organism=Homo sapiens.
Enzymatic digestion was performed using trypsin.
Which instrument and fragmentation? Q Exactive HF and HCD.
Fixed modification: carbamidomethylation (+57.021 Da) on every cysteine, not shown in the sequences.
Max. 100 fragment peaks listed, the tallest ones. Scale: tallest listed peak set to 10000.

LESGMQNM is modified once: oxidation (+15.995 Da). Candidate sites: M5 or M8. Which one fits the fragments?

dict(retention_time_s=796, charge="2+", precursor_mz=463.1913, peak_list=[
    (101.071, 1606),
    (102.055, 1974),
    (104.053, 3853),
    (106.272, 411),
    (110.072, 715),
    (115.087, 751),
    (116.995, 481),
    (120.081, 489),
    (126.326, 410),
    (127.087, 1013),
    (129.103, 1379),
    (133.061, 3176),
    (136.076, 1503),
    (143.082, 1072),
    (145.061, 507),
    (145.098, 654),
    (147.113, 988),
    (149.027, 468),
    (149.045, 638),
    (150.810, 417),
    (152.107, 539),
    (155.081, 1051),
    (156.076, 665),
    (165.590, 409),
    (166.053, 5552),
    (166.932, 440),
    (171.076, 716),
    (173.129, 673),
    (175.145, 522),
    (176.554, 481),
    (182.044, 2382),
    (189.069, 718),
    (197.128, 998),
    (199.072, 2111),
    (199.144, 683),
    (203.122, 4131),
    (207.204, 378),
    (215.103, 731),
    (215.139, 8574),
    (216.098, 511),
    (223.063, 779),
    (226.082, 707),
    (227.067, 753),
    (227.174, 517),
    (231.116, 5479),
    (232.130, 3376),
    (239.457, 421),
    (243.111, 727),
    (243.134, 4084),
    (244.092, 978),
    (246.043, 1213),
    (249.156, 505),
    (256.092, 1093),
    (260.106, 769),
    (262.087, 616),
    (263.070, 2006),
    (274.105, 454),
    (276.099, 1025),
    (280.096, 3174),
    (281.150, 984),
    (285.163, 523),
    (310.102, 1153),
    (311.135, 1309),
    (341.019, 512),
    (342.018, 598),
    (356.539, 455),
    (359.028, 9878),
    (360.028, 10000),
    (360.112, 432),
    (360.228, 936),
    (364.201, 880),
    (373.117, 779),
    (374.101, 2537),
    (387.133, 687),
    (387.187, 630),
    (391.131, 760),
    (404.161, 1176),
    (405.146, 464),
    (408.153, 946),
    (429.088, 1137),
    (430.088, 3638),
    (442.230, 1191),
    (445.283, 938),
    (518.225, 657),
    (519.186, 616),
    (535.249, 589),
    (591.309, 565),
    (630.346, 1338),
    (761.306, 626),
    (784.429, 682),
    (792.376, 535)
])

Ion(s) y1 at 166.053, y2 at 280.096 and y3 at 408.153: match for M8, no match for M5. Site = M8; peptide = LESGMQNM[Oxidation].

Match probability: 99%
Fragment annotation: 101.071 immonium Q, 102.055 immonium E, 104.053 immonium M, 166.053 y1, 215.139 a2, 216.098 y2-CH4SO, 243.134 b2, 256.092 internal-ESG-H2O, 262.087 y2-H2O, 263.070 y2-NH3, 274.105 internal-ESG, 276.099 internal-SGM, 280.096 y2, 387.187 b4, 391.131 y3-NH3, 404.161 internal-SGMQ, 405.146 internal-ESGM, 408.153 y3, 518.225 b5